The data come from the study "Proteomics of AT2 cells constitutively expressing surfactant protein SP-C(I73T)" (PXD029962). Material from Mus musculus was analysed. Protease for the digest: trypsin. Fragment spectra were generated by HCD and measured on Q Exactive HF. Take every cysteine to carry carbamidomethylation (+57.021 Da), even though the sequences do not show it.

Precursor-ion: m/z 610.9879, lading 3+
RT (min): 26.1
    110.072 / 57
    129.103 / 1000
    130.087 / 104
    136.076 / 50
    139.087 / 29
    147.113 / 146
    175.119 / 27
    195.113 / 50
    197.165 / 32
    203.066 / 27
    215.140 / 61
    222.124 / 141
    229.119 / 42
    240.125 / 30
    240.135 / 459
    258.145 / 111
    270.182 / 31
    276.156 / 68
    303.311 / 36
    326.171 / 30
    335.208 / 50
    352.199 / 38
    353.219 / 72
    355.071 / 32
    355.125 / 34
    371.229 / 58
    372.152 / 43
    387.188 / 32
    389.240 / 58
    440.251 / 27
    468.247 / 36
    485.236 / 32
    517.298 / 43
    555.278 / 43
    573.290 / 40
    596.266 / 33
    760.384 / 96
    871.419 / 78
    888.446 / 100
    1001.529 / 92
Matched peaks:
* 129.103 = y1-H2O+
* 130.087 = y1-NH3+
* 147.113 = y1+
* 203.066 = int(DS)
* 229.119 = int(ID)
* 240.135 = b2-H2O+
* 258.145 = b2+
* 276.156 = y2+
* 353.219 = b3-H2O+
* 371.229 = b3+
* 372.152 = int(QNE)
* 389.240 = y3+
* 468.247 = b4-H2O+
* 485.236 = int(LQNE)
* 517.298 = y4+
* 555.278 = b5-H2O+
* 573.290 = b5+
* 760.384 = y6+
* 871.419 = y7-NH3+
* 888.446 = y7+
* 1001.529 = y8+
Sequences that fit:
* EKIDSEKLQNEQLEK (firm)
Elemental formula: C77H131N21O30
Mass error: +2.6 ppm
Share of listed intensity explained: 77%
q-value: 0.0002
Taxon: Mus musculus